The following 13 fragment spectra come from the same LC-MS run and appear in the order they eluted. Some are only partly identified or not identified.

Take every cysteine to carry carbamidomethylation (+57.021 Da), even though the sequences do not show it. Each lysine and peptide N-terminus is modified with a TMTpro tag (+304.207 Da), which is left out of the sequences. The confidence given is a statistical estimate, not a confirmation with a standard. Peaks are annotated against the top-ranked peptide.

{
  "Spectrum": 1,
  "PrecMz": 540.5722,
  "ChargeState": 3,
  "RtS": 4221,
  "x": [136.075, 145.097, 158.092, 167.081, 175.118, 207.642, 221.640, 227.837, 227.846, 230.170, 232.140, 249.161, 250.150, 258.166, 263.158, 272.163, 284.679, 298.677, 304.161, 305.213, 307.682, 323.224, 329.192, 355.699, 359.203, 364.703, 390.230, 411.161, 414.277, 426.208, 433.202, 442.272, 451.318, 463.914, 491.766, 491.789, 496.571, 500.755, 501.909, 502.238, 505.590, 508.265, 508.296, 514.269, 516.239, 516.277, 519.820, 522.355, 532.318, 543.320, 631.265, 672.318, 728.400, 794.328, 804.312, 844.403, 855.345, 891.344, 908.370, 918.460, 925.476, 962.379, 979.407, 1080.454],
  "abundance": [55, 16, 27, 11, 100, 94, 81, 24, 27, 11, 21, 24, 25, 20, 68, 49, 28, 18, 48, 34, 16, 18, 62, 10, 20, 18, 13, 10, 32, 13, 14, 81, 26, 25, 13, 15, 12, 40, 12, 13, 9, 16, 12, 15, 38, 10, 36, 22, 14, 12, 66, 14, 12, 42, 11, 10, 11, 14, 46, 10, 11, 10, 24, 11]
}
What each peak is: 175.118 is y1, 304.161 is y2, 433.202 is y3, 442.272 is b1, 221.640 is b1++, 543.320 is b2, 272.163 is b2++, 307.682 is b3++, 728.400 is b4, 364.703 is b4++, 158.092 is y1-NH3, 516.239 is y4-H3PO4, 631.265 is y5-H3PO4, 794.328 is y6-H3PO4, 908.370 is y7-H3PO4, 979.407 is y8-H3PO4, 1080.454 is y9-H3PO4, 263.158 is b2-H2O++, 298.677 is b3-H2O++, 355.699 is b4-H2O++, 414.277 is a1, 136.075 is imm(Y), 305.213 is intact tag
Sequences that fit:
* HTANYDT[+79.9663]EER - secure
Theoretical neutral mass: 1618.6949 Da
Precursor mass error: -0.1 ppm
From protein: Protein SCAF11 (SCAF11, Q99590)
Protein positions: 460-469
Residues whose order the peaks leave open: Y5-T7

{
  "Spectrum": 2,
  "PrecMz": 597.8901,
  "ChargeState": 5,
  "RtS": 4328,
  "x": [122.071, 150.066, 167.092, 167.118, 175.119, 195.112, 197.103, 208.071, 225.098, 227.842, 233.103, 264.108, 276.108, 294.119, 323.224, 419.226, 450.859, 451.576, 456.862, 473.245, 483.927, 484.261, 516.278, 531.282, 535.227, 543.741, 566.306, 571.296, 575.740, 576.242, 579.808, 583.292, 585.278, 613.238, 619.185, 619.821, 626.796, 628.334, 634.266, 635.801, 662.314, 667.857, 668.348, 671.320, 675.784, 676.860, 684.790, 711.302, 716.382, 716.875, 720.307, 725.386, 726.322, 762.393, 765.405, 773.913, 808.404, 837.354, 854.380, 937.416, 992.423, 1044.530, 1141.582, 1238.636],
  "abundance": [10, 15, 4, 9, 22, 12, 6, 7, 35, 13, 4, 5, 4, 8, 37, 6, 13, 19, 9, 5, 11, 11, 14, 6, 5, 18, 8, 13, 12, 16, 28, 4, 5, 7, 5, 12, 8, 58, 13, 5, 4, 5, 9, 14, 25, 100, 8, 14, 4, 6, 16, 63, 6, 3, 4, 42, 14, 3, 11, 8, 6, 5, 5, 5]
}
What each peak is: 175.119 is y1, 583.292 is y5, 808.404 is y7, 531.282 is y9++, 579.808 is y10++, 628.334 is y11++, 419.226 is y11+++, 676.860 is y12++, 451.576 is y12+++, 725.386 is y13++, 483.927 is y13+++, 773.913 is y14++, 516.278 is y14+++, 634.266 is b9++, 684.790 is b10++, 720.307 is b11++, 1044.530 is y9-NH3, 1141.582 is y10-NH3, 571.296 is y10-NH3++, 1238.636 is y11-NH3, 619.821 is y11-NH3++, 667.857 is y12-H2O++, 668.348 is y12-NH3++, 716.382 is y13-H2O++, 716.875 is y13-NH3++, 765.405 is y14-NH3++, 585.278 is b9-H3PO4++, 635.801 is b10-H3PO4++, 675.784 is b10-H2O++, 671.320 is b11-H3PO4++, 711.302 is b11-H2O++, 167.118 is internal PP-CO, 195.112 is internal PP, 197.103 is internal HS-CO, 225.098 is internal HS, 484.261 is y13+++ isotope
Sequences that fit:
* S[+79.9663]HSGTSPDNTAPPPPPPRPQPSHSR - favoured
* SHS[+79.9663]GTSPDNTAPPPPPPRPQPSHSR - outside chance
From protein: RalBP1-associated Eps domain-containing protein 1 (REPS1, Q96D71)
Protein positions: 535-559

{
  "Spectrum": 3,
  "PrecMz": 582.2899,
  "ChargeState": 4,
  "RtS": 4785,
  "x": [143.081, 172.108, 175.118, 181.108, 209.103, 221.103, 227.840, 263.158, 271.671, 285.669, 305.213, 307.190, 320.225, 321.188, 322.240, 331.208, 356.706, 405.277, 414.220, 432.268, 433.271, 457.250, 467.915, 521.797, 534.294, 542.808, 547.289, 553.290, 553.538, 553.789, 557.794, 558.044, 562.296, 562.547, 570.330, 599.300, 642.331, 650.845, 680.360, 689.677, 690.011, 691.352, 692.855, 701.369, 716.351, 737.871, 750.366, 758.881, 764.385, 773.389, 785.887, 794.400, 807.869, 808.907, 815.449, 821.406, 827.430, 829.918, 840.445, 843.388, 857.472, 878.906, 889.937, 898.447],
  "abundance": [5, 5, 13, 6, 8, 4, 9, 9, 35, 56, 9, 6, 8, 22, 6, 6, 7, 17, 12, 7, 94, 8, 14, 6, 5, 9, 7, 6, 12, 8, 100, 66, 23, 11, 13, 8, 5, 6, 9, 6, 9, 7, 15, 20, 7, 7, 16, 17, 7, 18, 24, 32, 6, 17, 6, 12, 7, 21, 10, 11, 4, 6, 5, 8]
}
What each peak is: 175.118 is y1, 331.208 is y3, 807.869 is y14++, 843.388 is y15++, 878.906 is y16++, 433.271 is b1, 570.330 is b2, 285.669 is b2++, 321.188 is b3++, 356.706 is b4++, 827.430 is b5, 414.220 is b5++, 457.250 is y5-H3PO4, 857.472 is y8-H3PO4, 542.808 is y10-H3PO4++, 650.845 is y12-H3PO4++, 701.369 is y13-H3PO4++, 758.881 is y14-H3PO4++, 794.400 is y15-H3PO4++, 829.918 is y16-H3PO4++, 898.447 is y17-H3PO4++, 405.277 is a1, 557.794 is precursor-H3PO4++++, 143.081 is internal AA, 181.108 is internal HA-CO, 209.103 is internal HA, 305.213 is intact tag, 558.044 is precursor-H3PO4++++ isotope
Sequences that fit:
* QHAADTSEARPFRGS[+79.9663]VGR - secure
Theoretical neutral mass: 2325.1300 Da
Precursor mass error: +0.2 ppm
From protein: SPATS2-like protein (SPATS2L, Q9NUQ6)
Protein positions: 512-529
Residues whose order the peaks leave open: T6-S15, V16-G17

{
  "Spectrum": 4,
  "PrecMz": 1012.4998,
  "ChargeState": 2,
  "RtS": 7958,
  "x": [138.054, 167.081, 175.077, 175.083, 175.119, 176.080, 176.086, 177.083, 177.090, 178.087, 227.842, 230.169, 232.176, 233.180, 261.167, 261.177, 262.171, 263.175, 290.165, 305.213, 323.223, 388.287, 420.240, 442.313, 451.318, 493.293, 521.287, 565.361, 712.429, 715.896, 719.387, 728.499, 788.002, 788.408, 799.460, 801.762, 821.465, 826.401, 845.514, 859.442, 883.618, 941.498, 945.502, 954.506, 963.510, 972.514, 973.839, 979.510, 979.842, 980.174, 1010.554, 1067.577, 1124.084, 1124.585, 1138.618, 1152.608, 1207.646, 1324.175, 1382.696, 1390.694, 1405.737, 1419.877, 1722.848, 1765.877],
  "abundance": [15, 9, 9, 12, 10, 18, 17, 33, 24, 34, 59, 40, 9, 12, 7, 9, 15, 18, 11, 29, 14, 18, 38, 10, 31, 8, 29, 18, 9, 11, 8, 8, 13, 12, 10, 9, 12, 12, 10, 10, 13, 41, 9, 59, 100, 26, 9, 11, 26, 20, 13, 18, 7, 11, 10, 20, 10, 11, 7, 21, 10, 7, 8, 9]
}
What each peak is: 451.318 is y1, 565.361 is y2, 712.429 is y3, 799.460 is y4, 1010.554 is y6, 1067.577 is y7, 1138.618 is y8, 420.240 is b1, 521.287 is b2, 719.387 is b4, 1405.737 is y11-H3PO4, 788.408 is b5-H3PO4, 859.442 is b6-H3PO4, 493.293 is a2, 963.510 is precursor-H3PO4++, 305.213 is intact tag
Sequences that fit:
* DTPTS[+79.9663]AGPNSFNK - secure
Theoretical neutral mass: 2022.9909 Da
Precursor mass error: -2.9 ppm
From protein: PEST proteolytic signal-containing nuclear protein (PCNP, Q8WW12)
Protein positions: 138-150
Residues whose order the peaks leave open: P3-T4, P8-N9

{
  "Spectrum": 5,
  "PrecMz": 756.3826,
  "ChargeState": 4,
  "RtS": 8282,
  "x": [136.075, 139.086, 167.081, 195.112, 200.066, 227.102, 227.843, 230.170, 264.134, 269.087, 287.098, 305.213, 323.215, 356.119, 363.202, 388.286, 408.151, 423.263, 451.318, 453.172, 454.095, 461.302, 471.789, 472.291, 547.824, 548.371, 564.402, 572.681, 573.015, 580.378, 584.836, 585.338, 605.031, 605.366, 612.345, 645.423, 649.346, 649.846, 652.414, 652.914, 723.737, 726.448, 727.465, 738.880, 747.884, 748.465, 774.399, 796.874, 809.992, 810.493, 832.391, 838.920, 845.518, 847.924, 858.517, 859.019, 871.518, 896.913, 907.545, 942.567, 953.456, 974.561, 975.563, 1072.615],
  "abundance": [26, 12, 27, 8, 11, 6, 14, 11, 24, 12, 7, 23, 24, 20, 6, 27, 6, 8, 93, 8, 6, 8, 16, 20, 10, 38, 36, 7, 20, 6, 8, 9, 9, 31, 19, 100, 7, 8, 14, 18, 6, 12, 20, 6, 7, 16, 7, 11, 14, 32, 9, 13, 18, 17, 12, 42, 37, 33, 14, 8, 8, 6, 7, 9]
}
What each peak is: 451.318 is y1, 564.402 is y2, 727.465 is y3, 547.824 is b4++, 612.345 is b5++, 796.874 is b8++, 832.391 is b9++, 896.913 is b10++, 953.456 is b11++, 747.884 is b8-H3PO4++, 847.924 is b10-H3PO4++, 136.075 is imm(Y), 305.213 is intact tag
Sequences that fit:
* KDNQES[+79.9663]SDAELSSSEYIK - uncertain
* KDNQESS[+79.9663]DAELSSSEYIK - uncertain
From protein: Chromosome alignment-maintaining phosphoprotein 1 (CHAMP1, Q96JM3)
Protein positions: 621-638

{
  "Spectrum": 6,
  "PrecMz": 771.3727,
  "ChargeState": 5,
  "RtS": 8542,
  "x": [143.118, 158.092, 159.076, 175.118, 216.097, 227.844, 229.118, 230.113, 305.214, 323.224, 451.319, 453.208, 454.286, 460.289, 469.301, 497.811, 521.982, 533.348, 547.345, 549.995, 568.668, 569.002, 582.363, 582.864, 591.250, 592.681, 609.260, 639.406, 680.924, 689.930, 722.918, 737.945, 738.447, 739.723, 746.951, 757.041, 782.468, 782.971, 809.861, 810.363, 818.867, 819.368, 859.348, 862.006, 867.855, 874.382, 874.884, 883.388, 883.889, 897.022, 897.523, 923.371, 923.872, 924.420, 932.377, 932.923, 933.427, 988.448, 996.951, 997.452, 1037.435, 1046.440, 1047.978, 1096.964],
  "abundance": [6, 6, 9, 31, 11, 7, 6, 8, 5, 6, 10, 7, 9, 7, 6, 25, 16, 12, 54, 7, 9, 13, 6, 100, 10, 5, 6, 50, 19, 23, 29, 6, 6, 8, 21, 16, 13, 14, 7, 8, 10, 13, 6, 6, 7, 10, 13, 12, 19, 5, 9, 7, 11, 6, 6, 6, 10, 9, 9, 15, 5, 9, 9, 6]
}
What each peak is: 175.118 is y1, 453.208 is y3, 859.348 is y24+++, 469.301 is b3++, 497.811 is b4++, 547.345 is b5++, 582.864 is b6++, 639.406 is b7++, 689.930 is b8++, 746.951 is b9++, 782.468 is b10++, 897.022 is b13++, 158.092 is y1-NH3, 609.260 is y5-H3PO4, 867.855 is y16-H3PO4++, 932.377 is y17-H3PO4++, 680.924 is b8-H2O++, 737.945 is b9-H2O++, 159.076 is internal TG, 216.097 is internal TN, 229.118 is internal VE, 230.113 is internal ATG, 305.214 is intact tag, 738.447 is b9-H2O++ isotope, 782.971 is b10++ isotope, 897.523 is b13++ isotope
Sequences that fit:
* KAEGVALTNATGAVESTSQAGDRGS[+79.9663]VSS[+79.9663]YDR - outside chance
* KAEGVALTNATGAVESTS[+79.9663]QAGDRGSVSS[+79.9663]YDR - outside chance
* KAEGVALTNATGAVES[+79.9663]TSQAGDRGSVSS[+79.9663]YDR - outside chance
* KAEGVALTNATGAVESTSQAGDRGS[+79.9663]VS[+79.9663]SYDR - outside chance

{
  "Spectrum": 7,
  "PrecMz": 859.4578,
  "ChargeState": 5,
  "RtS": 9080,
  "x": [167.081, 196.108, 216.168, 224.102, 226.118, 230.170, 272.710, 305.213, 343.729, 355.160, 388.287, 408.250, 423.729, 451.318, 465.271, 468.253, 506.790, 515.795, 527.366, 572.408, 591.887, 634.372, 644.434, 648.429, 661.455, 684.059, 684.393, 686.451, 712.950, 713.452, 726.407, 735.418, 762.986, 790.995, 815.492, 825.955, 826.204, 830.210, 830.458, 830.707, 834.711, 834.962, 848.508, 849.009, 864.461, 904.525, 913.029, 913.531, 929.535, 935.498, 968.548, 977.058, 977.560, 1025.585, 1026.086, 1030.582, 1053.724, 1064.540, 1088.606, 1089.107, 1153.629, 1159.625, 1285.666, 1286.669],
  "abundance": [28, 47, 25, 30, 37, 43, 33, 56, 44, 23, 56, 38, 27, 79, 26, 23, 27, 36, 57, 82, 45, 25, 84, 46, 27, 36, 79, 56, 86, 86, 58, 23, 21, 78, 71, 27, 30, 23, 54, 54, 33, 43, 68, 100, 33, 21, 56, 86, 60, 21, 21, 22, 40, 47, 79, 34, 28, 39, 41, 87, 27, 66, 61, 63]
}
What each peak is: 451.318 is y1, 661.455 is y3, 644.434 is y6++, 634.372 is b3, 735.418 is b4, 864.461 is b5, 935.498 is b6, 1064.540 is b7, 305.213 is intact tag
Sequences that fit:
* ESLTEAEVATEKEGEDGDQPTT[+79.9663]PPKPLK - uncertain
* ESLTEAEVAT[+79.9663]EKEGEDGDQPTTPPKPLK - outside chance
* ESLTEAEVATEKEGEDGDQPT[+79.9663]TPPKPLK - outside chance
From protein: DNA ligase 1 (LIG1, P18858)
Protein positions: 162-189

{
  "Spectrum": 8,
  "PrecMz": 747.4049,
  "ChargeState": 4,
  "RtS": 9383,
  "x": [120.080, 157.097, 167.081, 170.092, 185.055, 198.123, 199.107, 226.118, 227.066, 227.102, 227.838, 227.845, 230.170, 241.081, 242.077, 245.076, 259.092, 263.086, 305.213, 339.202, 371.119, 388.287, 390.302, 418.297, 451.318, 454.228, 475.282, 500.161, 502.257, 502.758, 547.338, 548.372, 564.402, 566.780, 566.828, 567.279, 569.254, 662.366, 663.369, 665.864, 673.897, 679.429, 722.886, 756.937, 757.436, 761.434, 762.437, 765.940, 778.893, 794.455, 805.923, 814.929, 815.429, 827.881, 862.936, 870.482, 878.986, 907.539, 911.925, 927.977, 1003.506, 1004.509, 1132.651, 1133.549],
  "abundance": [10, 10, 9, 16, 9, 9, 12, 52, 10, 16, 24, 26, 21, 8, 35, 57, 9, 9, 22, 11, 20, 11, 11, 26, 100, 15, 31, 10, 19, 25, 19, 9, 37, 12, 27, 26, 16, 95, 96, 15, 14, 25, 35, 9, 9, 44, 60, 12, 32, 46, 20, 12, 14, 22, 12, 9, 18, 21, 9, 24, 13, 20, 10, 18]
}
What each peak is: 451.318 is y1, 564.402 is y2, 679.429 is y3, 794.455 is y4, 907.539 is y5, 1132.651 is y7, 566.828 is y7++, 665.864 is b6++, 722.886 is b7++, 814.929 is b9++, 927.977 is b11++, 475.282 is b2-H3PO4, 673.897 is b7-H3PO4++, 765.940 is b9-H3PO4++, 805.923 is b9-H2O++, 878.986 is b11-H3PO4++, 339.202 is internal PQL, 454.228 is internal PQLD, 569.254 is internal PQLDD, 305.213 is intact tag, 815.429 is b9++ isotope
Sequences that fit:
* TS[+79.9663]PLKDNPSPEPQLDDIK - probable
* T[+79.9663]SPLKDNPSPEPQLDDIK - outside chance
Theoretical neutral mass: 2985.5882 Da
Precursor mass error: +0.8 ppm
From protein: ELL-associated factor 1 (EAF1, Q96JC9)
Protein positions: 157-174
Residues whose order the peaks leave open: T1-D6, P8-S9, P10-E11, P12-Q13

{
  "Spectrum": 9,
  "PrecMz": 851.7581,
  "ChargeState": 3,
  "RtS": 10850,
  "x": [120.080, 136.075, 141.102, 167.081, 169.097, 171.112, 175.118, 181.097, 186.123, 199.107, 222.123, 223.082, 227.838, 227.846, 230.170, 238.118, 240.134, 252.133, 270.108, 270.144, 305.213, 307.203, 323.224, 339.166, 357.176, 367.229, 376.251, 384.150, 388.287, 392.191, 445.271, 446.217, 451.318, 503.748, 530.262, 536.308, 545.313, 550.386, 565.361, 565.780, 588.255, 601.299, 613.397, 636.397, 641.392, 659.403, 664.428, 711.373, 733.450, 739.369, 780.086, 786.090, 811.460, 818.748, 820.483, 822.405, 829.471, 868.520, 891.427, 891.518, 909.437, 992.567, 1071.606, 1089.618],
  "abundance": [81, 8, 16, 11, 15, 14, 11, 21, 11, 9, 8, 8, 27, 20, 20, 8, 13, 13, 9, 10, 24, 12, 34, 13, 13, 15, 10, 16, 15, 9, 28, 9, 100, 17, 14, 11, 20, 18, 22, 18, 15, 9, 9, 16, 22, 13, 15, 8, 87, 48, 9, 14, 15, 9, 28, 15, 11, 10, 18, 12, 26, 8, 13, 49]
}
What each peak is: 451.318 is y1, 565.361 is y2, 636.397 is y3, 733.450 is y4, 367.229 is y4++, 820.483 is y5, 891.518 is y6, 992.567 is y7, 1089.618 is y8, 545.313 is y8++, 376.251 is b1, 739.369 is b4, 1071.606 is y8-H2O, 536.308 is y8-H2O++, 445.271 is b2-H3PO4, 641.392 is b4-H3PO4, 822.405 is b5-H2O, 909.437 is b6-H3PO4, 711.373 is a4, 141.102 is internal PA-CO, 169.097 is internal PA, 171.112 is internal PT-CO, 181.097 is internal PT-H2O, 199.107 is internal PT, 240.134 is internal PAA, 252.133 is internal PTA-H2O, 270.144 is internal PTA, 357.176 is internal PTAS, 120.080 is imm(F), 305.213 is intact tag
Sequences that fit:
* AS[+79.9663]PVTS[+79.9663]PAAAFPTASPANK - favoured
* AS[+79.9663]PVT[+79.9663]SPAAAFPTASPANK - outside chance
From protein: Bromodomain adjacent to zinc finger domain protein 2A (BAZ2A, Q9UIF9)
Protein positions: 495-513

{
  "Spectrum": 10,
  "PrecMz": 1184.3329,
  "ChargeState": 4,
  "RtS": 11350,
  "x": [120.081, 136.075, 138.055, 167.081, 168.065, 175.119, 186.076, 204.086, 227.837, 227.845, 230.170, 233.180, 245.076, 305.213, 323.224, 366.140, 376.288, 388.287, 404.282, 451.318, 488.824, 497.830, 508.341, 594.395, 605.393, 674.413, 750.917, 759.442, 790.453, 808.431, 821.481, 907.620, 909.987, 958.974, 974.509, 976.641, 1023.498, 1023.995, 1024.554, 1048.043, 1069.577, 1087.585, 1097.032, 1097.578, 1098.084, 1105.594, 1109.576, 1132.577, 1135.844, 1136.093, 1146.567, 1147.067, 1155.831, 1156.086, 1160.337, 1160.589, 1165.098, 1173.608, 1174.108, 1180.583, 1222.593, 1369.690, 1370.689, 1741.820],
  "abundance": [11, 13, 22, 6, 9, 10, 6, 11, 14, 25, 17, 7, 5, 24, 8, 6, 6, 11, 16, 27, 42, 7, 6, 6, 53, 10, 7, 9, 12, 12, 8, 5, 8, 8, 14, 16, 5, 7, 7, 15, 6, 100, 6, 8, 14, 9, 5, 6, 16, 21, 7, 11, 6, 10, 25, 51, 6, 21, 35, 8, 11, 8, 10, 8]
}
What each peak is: 451.318 is y1, 508.341 is y2, 605.393 is y3, 1222.593 is y16++, 404.282 is b1, 907.620 is b3, 674.413 is y4-H3PO4, 821.481 is y5-H3PO4, 1173.608 is y16-H3PO4++, 976.641 is b4-H3PO4, 488.824 is b4-H3PO4++, 376.288 is a1, 120.081 is imm(F), 136.075 is imm(Y), 305.213 is intact tag, 1174.108 is y16-H3PO4++ isotope
Sequences that fit:
* VKAS[+79.9663]PITNDGEDEFVPSDGLDKDEYTFS[+79.9663]PGK - probable
Theoretical neutral mass: 4733.3185 Da
Precursor mass error: -3.4 ppm
From protein: DNA topoisomerase 2-beta (TOP2B, Q02880)
Protein positions: 1397-1427
Residues whose order the peaks leave open: K2-A3, S4-V15, P16-S28

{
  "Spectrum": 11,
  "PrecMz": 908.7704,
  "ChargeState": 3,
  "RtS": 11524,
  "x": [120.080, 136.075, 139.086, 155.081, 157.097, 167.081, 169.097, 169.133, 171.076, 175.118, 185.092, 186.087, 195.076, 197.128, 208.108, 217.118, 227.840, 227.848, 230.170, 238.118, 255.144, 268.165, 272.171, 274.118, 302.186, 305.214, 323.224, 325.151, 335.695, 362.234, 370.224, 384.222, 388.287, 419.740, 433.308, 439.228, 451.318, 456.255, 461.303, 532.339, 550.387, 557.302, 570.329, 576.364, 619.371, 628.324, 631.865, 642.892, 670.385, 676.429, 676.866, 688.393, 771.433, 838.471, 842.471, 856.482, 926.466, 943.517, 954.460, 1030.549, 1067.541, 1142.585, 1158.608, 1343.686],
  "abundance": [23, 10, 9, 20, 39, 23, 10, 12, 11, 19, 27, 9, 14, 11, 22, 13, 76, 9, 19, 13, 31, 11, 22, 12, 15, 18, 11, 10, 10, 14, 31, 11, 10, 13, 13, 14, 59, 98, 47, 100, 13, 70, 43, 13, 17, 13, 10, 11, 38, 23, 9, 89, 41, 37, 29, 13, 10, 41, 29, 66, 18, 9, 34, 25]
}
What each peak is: 175.118 is y1, 272.171 is y2, 456.255 is y4, 557.302 is y5, 670.385 is y6, 335.695 is y6++, 771.433 is y7, 842.471 is y8, 943.517 is y9, 1030.549 is y10, 1158.608 is y11, 1343.686 is y13, 362.234 is b1, 461.303 is b2, 532.339 is b3, 619.371 is b4, 954.460 is b7, 1067.541 is b8, 255.144 is y2-NH3, 439.228 is y4-NH3, 688.393 is b5-H3PO4, 856.482 is b7-H3PO4, 433.308 is a2, 926.466 is a7, 157.097 is internal PS-CO, 167.081 is internal PS-H2O, 169.097 is internal PA, 185.092 is internal PS, 186.087 is internal GQ, 120.080 is imm(F), 305.214 is intact tag
Sequences that fit:
* GVASS[+79.9663]PAIS[+79.9663]FGQQSTATLTPSPR - secure
Theoretical neutral mass: 2723.2893 Da
Precursor mass error: +0.0 ppm
From protein: Roundabout homolog 2 (ROBO2, Q9HCK4)
Protein positions: 1136-1158
Residues whose order the peaks leave open: S5-A7, S9-F10, G11-Q12, P20-S21

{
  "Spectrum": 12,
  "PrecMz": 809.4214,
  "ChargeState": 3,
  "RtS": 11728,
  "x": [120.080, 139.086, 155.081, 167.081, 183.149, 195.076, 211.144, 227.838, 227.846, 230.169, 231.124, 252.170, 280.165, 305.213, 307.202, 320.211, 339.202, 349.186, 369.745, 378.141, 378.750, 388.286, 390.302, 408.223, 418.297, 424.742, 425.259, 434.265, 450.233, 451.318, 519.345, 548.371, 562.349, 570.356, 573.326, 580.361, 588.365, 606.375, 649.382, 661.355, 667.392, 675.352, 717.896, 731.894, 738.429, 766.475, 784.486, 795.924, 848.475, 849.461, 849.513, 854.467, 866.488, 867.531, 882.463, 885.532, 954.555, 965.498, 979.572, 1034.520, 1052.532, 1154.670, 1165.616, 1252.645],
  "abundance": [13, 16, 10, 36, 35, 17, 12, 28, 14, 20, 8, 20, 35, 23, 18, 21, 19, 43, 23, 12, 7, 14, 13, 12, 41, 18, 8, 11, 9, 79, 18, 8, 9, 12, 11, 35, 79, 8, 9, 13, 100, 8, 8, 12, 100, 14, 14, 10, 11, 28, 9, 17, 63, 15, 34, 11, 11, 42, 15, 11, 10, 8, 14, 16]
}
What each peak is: 451.318 is y1, 580.361 is y2, 667.392 is y3, 738.429 is y4, 866.488 is y5, 979.572 is y6, 418.297 is b1, 519.345 is b2, 882.463 is b5, 562.349 is y2-H2O, 649.382 is y3-H2O, 848.475 is y5-H2O, 849.461 is y5-NH3, 424.742 is y5-H2O++, 573.326 is y8-H3PO4++, 588.365 is b3-H3PO4, 784.486 is b5-H3PO4, 885.532 is b6-H3PO4, 965.498 is b6-H2O, 1052.532 is b7-H2O, 1165.616 is b8-H2O, 1252.645 is b9-H3PO4, 390.302 is a1, 854.467 is a5, 183.149 is internal PI-CO, 211.144 is internal PI, 339.202 is internal PIQ, 378.141 is internal IS[+79.9663]P, 305.213 is intact tag
Sequences that fit:
* LTS[+79.9663]PVTSIS[+79.9663]PIQASEK - favoured
* LTS[+79.9663]PVTS[+79.9663]ISPIQASEK - outside chance
From protein: BRCA2-interacting transcriptional repressor EMSY (EMSY, Q7Z589)
Protein positions: 1128-1143

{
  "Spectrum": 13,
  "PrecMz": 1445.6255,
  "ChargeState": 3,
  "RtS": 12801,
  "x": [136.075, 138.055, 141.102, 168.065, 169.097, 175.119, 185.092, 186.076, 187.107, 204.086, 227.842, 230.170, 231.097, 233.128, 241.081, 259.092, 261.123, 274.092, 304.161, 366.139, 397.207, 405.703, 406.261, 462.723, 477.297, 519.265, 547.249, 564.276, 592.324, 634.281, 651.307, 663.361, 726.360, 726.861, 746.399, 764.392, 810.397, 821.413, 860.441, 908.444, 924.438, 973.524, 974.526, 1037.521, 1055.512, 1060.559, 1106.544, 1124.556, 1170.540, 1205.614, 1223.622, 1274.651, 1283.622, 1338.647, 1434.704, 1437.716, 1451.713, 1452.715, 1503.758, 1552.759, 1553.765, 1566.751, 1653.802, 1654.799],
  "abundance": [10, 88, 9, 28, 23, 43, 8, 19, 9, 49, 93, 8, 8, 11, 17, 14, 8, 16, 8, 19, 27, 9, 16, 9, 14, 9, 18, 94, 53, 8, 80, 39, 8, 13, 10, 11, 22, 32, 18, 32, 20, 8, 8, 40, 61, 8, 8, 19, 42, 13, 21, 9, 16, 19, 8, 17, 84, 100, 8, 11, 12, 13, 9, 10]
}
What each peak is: 175.119 is y1, 304.161 is y2, 564.276 is y4, 651.307 is y5, 764.392 is y6, 821.413 is y7, 1055.512 is y9, 1170.540 is y10, 1283.622 is y11, 406.261 is b1, 477.297 is b2, 592.324 is b3, 663.361 is b4, 908.444 is b6, 547.249 is y4-NH3, 634.281 is y5-NH3, 136.075 is imm(Y)
Sequences that fit:
* TADAMNLS[+79.9663]VDVESSQDGDSDEDTTPSLDFSGLSPYER - favoured
* TADAMNLSVDVES[+79.9663]SQDGDSDEDTTPSLDFSGLSPYER - outside chance
From protein: WD repeat-containing protein 76 (WDR76, Q9H967)
Protein positions: 128-164

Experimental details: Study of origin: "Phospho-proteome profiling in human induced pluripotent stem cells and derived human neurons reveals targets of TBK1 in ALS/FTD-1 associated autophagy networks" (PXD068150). Sample from Homo sapiens. The study identifies TBK1 phosphorylation targets linked to ALS/FTD by comparing isogenic induced pluripotent stem cell lines with different TBK1 genotypes, both as proliferating stem cells and as induced excitatory neurons. Samples were multiplexed with TMTpro 18-plex labels and analysed by phosphoproteomics normalised to protein abundance. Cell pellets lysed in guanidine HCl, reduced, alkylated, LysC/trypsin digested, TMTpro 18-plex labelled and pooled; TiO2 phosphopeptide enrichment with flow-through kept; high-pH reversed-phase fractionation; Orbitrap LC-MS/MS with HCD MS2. Sample details: method: TMTpro 18-plex, Orbitrap HCD MS2. Enzyme: trypsin. Spectra were acquired by HCD fragmentation.